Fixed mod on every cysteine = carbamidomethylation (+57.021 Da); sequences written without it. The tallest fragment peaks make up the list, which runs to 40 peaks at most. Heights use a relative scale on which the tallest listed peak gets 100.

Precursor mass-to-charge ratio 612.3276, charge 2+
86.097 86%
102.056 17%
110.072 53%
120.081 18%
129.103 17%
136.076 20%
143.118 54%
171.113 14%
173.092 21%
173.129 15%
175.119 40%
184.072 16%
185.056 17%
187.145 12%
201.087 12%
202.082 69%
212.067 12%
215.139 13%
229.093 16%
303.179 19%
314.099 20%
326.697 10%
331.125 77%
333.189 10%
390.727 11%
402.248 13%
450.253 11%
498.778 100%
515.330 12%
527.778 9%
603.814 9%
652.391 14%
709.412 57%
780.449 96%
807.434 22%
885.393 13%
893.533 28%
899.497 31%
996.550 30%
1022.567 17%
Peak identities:
y7: 780.449
imm(L/I): 86.097
b3: 331.125
b2: 202.082
y6: 709.412
imm(H): 110.072
y1: 175.119
y8: 893.533
b3-NH3: 314.099
b2-NH3: 185.056
y9: 1022.567
imm(E): 102.056
b2-H2O: 184.072
y5: 652.391
y3: 402.248
y4: 515.330
y7(2+): 390.727
y5(2+): 326.697
precursor-NH3(2+): 603.814
Putative IDs:
* SNEIAGHLNLR - 99%
Calculated monoisotopic mass: 1222.6418 Da
Precursor mass error: -1.0 ppm
Explained intensity: 59%
Bond coverage: 8 of 10
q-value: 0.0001
Neutral mass: 1222.641 Da
Order not fixed by the main ion series: S1-N2, N9-L10

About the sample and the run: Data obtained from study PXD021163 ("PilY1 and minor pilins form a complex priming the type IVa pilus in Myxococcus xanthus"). Sample organism: Myxococcus xanthus DK 1622. Sample details: strain: DK1622 derivative. Proteins were subjected to digestion with trypsin. Spectra were acquired on Q Exactive.